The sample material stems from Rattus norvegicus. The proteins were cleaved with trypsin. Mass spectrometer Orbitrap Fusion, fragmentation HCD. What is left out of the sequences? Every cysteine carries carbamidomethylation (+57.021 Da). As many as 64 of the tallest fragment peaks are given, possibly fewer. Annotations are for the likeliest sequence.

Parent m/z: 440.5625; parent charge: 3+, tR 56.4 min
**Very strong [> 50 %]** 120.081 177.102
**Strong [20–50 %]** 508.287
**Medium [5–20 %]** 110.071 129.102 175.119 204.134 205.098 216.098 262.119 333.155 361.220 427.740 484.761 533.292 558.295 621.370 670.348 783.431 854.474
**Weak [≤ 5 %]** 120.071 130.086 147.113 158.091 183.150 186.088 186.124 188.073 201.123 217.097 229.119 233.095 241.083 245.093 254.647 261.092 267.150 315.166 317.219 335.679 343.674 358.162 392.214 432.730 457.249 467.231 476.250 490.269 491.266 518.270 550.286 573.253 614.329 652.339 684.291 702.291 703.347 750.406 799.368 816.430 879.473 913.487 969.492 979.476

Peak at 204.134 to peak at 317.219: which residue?
The separation is 113.085, consistent with leucine or isoleucine (L/I) at residue mass 113.084.

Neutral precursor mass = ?
Mass (neutral) 1318.666 Da, computed as (m/z − 1.00728) × 3.

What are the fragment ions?
immonium H 110.071; immonium F 120.081; y1-H2O 129.102; y1-NH3 130.086; y1 147.113; int. NA-CO 158.091; a2 177.102; int. NA 186.088; y2-H2O 186.124; y2 204.134; b2 205.098; int. FN 262.119; y5^2 267.150; y3 317.219; int. FNA 333.155; y6^2 335.679; y8^2 427.740; y9-NH3^2 476.250; y9^2 484.761; y5 533.292; y10^2 558.295; y6-H2O 652.339; y6 670.348; y7 783.431; y8 854.474

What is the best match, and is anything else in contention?
  GFFNALHSELGK (confidence 99%)

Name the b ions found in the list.
b2.

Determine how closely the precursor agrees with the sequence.
Expected m/z 440.5629; deviation -1.0 ppm.

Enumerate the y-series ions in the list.
y1, y2, y3, y5, y6, y7, y8, y9 and y10.